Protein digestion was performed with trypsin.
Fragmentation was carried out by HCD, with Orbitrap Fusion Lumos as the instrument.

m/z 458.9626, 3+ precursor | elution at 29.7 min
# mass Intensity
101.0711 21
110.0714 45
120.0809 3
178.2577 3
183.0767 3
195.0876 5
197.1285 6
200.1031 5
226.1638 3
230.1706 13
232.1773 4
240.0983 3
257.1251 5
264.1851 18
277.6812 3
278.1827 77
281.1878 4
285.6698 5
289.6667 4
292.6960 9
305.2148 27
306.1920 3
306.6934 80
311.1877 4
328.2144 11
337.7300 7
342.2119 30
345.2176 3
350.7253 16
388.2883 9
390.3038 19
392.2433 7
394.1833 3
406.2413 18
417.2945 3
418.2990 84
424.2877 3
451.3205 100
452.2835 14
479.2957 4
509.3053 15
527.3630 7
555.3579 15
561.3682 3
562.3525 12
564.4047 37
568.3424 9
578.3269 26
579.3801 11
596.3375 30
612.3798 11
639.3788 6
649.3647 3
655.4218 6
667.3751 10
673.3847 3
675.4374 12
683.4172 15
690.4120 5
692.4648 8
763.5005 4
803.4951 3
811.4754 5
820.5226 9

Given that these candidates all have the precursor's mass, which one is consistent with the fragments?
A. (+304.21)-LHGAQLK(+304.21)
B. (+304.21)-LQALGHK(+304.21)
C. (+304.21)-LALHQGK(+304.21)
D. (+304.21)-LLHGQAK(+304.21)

The answer is A. Matched b and y ion counts: 16 for A, 4 for B, 4 for C and 4 for D.

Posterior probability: 99%
Ion assignments: imm. Q = 101.0711 | imm. H = 110.0714 | int. HG = 195.0876 | int. AQ = 200.1031 | y1++ = 226.1638 | int. GAQ = 257.1251 | b2++ = 278.1827 | intact tag = 305.2148 | b3++ = 306.6934 | b4++ = 342.2119 | a1 = 390.3038 | int. HGAQ = 394.1833 | b5++ = 406.2413 | b1 = 418.2990 | y1 = 451.3205 | y6++ = 479.2957 | a2 = 527.3630 | b2 = 555.3579 | y2 = 564.4047 | b3 = 612.3798 | a4 = 655.4218 | y3-NH3 = 675.4374 | b4 = 683.4172 | y3 = 692.4648 | y4 = 763.5005 | y5-NH3 = 803.4951 | b5 = 811.4754 | y5 = 820.5226